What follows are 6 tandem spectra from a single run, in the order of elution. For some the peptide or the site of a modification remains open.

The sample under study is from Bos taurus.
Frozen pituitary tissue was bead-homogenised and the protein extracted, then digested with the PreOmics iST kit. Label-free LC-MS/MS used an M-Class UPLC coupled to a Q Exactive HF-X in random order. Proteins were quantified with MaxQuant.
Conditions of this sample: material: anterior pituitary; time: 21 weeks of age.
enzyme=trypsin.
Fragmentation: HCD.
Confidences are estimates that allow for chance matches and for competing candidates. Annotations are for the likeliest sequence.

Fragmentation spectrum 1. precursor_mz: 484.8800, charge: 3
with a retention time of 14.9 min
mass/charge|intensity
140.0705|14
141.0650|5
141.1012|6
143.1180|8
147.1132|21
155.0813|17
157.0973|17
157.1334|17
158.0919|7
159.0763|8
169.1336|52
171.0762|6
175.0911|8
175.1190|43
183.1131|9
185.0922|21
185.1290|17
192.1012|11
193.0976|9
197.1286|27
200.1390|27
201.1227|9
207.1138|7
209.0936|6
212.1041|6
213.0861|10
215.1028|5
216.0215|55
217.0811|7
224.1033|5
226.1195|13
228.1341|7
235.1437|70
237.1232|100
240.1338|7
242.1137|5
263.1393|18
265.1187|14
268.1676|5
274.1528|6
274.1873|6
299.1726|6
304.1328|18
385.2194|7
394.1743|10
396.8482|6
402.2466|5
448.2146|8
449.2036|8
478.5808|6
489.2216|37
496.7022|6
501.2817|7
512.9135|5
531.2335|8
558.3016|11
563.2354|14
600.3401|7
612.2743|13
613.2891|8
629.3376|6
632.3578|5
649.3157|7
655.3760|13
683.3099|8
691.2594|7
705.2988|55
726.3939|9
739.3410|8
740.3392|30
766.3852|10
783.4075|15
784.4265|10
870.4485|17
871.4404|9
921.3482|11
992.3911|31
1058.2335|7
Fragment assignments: y1+ +K at 147.1132, y3+ +C[+57.0215]S at 394.1743, y4+ +H at 531.2335, y5+ +C[+57.0215] at 691.2594, y7+ +TE at 921.3482, y8+ +A at 992.3911, y8++ at 496.7022, b2+ +TY at 265.1187, a2+ at 237.1232
Best hit: TYPVATEC[+57.0215]HC[+57.0215]SK
Certainty: 85%
Chemical formula: C60H93N17O21S2
Error: +0.6 ppm
Cleavages seen: 7 of 11
Species: Bos taurus
Measured neutral mass: 1451.618 Da
Specificity: one end was not made by the enzyme

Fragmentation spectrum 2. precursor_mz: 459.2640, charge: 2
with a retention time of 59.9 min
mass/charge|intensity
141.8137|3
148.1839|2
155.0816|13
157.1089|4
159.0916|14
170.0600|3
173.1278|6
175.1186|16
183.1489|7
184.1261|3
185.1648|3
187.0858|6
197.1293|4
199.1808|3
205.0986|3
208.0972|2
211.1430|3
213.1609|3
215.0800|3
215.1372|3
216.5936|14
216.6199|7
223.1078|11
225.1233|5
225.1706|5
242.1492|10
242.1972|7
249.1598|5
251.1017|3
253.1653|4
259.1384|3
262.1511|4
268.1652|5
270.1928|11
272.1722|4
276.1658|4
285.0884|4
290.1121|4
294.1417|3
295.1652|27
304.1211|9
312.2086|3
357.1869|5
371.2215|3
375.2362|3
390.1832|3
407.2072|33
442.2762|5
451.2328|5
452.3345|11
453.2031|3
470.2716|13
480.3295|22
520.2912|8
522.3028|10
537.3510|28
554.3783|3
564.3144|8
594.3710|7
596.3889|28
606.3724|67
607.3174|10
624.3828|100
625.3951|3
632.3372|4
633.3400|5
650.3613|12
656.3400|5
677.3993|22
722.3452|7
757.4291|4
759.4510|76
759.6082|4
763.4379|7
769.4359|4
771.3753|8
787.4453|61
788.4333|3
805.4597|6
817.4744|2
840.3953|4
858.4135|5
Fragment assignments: y1+ +R at 175.1186, y2+ +S at 262.1511, y3+ +L at 375.2362, y4+ +F at 522.3028, y5+ +Q at 650.3613, y6+ +L at 763.4379, b2+ +GP at 155.0816, b3+ +L at 268.1652, y1-H2O+ at 157.1089, y5-NH3+ at 633.3400
Best hit: GPLQFLSR
Certainty: 85%
Chemical formula: C42H68N12O11
Error: +0.4 ppm
Cleavages seen: 6 of 7
Measured neutral mass: 916.513 Da
Specificity: one end was not made by the enzyme

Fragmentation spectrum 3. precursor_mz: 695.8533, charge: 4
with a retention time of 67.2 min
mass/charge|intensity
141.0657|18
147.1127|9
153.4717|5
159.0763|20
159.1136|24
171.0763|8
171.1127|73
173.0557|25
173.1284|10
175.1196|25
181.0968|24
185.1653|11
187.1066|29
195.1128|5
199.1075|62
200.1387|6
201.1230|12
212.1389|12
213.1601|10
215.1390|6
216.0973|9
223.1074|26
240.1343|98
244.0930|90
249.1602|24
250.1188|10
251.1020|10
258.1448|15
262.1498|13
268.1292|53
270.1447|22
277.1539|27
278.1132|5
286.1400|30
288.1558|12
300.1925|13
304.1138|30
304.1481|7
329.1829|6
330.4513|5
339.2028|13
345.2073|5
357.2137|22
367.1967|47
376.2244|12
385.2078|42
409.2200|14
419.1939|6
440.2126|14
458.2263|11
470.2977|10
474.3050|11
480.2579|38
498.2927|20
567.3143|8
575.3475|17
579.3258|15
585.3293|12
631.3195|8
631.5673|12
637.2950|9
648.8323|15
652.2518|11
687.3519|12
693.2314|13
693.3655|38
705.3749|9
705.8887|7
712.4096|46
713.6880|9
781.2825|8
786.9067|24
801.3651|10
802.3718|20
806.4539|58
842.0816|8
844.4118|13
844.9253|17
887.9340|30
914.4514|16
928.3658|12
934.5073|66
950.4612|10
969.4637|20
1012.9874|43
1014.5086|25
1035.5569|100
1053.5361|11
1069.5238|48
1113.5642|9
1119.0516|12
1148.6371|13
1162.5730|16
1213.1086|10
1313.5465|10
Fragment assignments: y1+ +R at 175.1196, y4+ +SVI at 474.3050, y5+ +T at 575.3475, y6+ +H at 712.4096, y9+ +PED at 1053.5361, y11++ +SR at 648.8323, y12++ +I at 705.3749, y13++ +Y at 786.9067, y14++ +D at 844.4118, y15++ +S at 887.9340, y16++ +Y at 969.4637, y17++ +S at 1012.9874, y18++ +L at 1069.5238, y19++ +V at 1119.0516, y20++ +S at 1162.5730, y21++ +T at 1213.1086, y22++++ +P at 631.3195, b2+ +GT at 159.0763, b3+ +V at 258.1448, b2-H2O+ at 141.0657, b3-H2O+ at 240.1343, internal PTS-H2O at 268.1292, internal TSV-H2O at 270.1447, internal PTS at 286.1400, internal TSV at 288.1558, internal SVL at 300.1925, internal VPTS at 385.2078, internal PTSVL at 498.2927, y22++++ 13C at 631.5673
Best hit: GTVPTSVLSYSDYISRPEDHTSVIR via the M+1 peak
Certainty: 99%
Chemical formula: C121H191N33O42
Cleavages seen: 18 of 24
Species: Bos taurus
Measured neutral mass: 2779.384 Da (M+1 peak)

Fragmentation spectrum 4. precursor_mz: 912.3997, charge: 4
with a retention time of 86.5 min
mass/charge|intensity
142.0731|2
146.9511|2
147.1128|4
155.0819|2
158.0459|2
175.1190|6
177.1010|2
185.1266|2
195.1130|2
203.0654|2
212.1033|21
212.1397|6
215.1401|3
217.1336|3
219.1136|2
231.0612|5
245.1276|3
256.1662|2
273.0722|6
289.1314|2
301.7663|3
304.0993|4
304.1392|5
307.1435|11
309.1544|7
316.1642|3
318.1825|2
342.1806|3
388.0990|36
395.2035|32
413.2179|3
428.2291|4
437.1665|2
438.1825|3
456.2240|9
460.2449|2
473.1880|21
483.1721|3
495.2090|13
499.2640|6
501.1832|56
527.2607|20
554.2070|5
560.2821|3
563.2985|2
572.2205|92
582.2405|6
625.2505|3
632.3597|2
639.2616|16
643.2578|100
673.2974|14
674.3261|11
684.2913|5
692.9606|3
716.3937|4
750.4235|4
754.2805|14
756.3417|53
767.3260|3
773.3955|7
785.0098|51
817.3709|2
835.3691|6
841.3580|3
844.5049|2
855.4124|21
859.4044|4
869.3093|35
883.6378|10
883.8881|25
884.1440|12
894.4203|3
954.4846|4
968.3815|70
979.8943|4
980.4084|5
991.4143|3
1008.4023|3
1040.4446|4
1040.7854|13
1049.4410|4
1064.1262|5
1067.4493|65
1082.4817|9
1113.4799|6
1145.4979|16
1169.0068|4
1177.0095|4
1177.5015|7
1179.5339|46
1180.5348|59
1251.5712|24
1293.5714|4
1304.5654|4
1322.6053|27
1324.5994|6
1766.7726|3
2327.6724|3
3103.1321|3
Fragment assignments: y1+ +R at 175.1190, y3+ +GY at 395.2035, y5+ +YD at 673.2974, y8+ +GYD at 1008.4023, y14++ at 835.3691, y20++ at 1177.0095, y20+++ at 785.0098, y25+++ at 991.4143, y26+++ +F at 1040.4446, y27+++ +A at 1064.1262, y29+++ +PF at 1145.4979, y30++++ +P at 883.6378, b3+ +GGP at 212.1033, b4+ +P at 309.1544, b5+ +F at 456.2240, b6+ +A at 527.2607, b7+ +F at 674.3261, b8+ +V at 773.3955, b12+ at 1293.5714, b18-NH3++ at 980.4084, a5+ at 428.2291, a6+ at 499.2640, internal PFA at 316.1642, internal AFV at 318.1825, internal PPF at 342.1806, internal PPFA at 413.2179, internal PPFAF at 560.2821, internal PRDAED at 684.2913, y30++++ 13C at 883.8881, y30++++ 13C2 at 884.1440, y26+++ 13C at 1040.7854, y20++ 13C at 1177.5015
Best hit: GGPPFAFVEFEDPRDAEDAVYGRDGYDYDGYR via the M+1 peak
Certainty: 40%
Measured neutral mass: 3645.570 Da (M+1 peak)

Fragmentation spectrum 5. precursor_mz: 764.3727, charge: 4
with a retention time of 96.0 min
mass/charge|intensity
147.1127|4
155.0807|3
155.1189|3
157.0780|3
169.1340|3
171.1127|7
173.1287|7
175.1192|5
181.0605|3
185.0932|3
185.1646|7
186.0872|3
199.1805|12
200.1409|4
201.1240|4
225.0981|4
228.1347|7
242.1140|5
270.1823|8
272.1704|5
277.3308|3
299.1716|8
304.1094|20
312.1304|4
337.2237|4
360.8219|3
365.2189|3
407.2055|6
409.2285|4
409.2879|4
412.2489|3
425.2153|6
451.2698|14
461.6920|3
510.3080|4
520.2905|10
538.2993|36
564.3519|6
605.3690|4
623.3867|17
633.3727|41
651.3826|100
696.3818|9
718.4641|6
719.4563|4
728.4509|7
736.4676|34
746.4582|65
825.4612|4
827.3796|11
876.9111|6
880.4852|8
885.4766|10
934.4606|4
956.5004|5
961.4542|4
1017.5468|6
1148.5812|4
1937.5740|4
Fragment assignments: y1+ +R at 175.1192, y2+ +P at 272.1704, y3+ +H at 409.2285, y6+ +TSV at 696.3818, y8+ +AL at 880.4852, y9+ +H at 1017.5468, y14++ at 827.3796, y15++ +V at 876.9111, b2+ +QG at 186.0872, b3+ +L at 299.1716, b4+ +L at 412.2489, b9+ at 961.4542
Best hit: QGLLSC[+57.0215]STNLNLVTDC[+57.0215]MEHALTSVHPR via the M+1 peak
Certainty: 90%
Chemical formula: C126H209N39O43S3
Cleavages seen: 12 of 26
Species: Bos taurus
Measured neutral mass: 3053.462 Da (M+1 peak)

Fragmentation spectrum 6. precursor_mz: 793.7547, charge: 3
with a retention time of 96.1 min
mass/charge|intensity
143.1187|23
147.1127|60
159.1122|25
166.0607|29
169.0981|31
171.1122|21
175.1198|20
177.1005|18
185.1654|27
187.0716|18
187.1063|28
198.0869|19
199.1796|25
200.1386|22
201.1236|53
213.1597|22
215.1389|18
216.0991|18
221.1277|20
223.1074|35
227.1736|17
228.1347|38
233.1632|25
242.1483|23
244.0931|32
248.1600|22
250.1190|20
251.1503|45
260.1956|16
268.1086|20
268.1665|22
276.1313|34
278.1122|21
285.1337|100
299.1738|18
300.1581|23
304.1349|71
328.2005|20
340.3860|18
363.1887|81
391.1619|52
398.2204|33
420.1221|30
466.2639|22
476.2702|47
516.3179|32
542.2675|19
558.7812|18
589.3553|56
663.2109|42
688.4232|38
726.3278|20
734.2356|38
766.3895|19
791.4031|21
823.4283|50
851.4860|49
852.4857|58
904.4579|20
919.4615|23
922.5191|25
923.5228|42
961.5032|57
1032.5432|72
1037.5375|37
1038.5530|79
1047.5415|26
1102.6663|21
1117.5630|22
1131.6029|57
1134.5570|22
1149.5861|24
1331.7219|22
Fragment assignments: y1+ +K at 147.1127, y2+ +T at 248.1600, y4+ +FA at 466.2639, y9+ at 961.5032, y10+ +A at 1032.5432, y11+ +V at 1131.6029, y13+ +SI at 1331.7219, b2+ +FH at 285.1337, b3+ +L at 398.2204, b5+ +GS at 542.2675, b8+ +YTI at 919.4615, b9+ +Q at 1047.5415, b10+ +S at 1134.5570, y20-H2O++ at 1038.5530, b10-H2O++ at 558.7812, b16-NH3++ at 823.4283, internal AGS-H2O at 198.0869, internal AGS at 216.0991, internal VAG at 228.1347
Best hit: FHLGSYTIQSIVAGSTHLFATK via the M+1 peak
Certainty: 99%
Chemical formula: C110H168N28O31
Cleavages seen: 12 of 21
Species: Bos taurus
Measured neutral mass: 2378.242 Da (M+1 peak)